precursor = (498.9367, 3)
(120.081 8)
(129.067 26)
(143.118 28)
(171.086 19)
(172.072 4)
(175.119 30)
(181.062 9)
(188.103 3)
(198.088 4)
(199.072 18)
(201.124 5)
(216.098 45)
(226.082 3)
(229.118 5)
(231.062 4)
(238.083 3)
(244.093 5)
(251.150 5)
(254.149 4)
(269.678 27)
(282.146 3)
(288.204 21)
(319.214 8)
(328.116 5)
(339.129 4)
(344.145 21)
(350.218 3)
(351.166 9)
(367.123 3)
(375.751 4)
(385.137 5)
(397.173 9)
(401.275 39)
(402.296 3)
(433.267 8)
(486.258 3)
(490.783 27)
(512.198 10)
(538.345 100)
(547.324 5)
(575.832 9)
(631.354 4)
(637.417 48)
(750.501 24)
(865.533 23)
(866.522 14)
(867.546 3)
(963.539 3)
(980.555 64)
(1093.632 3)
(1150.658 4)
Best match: TNEGIDDLVHLIR 99%
Chemical formula: C64H107N19O22 | Theoretical neutral mass: 1493.7838 Da | Mass error: +3.0 ppm | Cleavages seen: 10 of 12 | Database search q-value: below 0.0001 | Source protein: Urease accessory protein UreG 2 (ureG2, Q57CE5) | Organism: Brucella abortus
Peaks accounted for:
175.119,y1
288.204,y2
538.345,y4
269.678,y4(2+)
637.417,y5
319.214,y5(2+)
750.501,y6
375.751,y6(2+)
865.533,y7
433.267,y7(2+)
980.555,y8
490.783,y8(2+)
1093.632,y9
547.324,y9(2+)
1150.658,y10
575.832,y10(2+)
216.098,b2
963.539,y8-NH3
631.354,y11-H2O(2+)
198.088,b2-H2O
199.072,b2-NH3
328.116,b3-NH3
385.137,b4-NH3
188.103,a2
201.124,int(ID-CO)
226.082,int(NE-H2O)
229.118,int(ID)
231.062,int(DD)
244.093,int(NE)
251.150,int(HL)
344.145,int(IDD)
350.218,int(LVH)

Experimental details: The specimen is from Brucella abortus. Experimental condition: strain: 104-M; material: cells. The peptides come from proteins digested with trypsin. Acquisition was done on Q Exactive.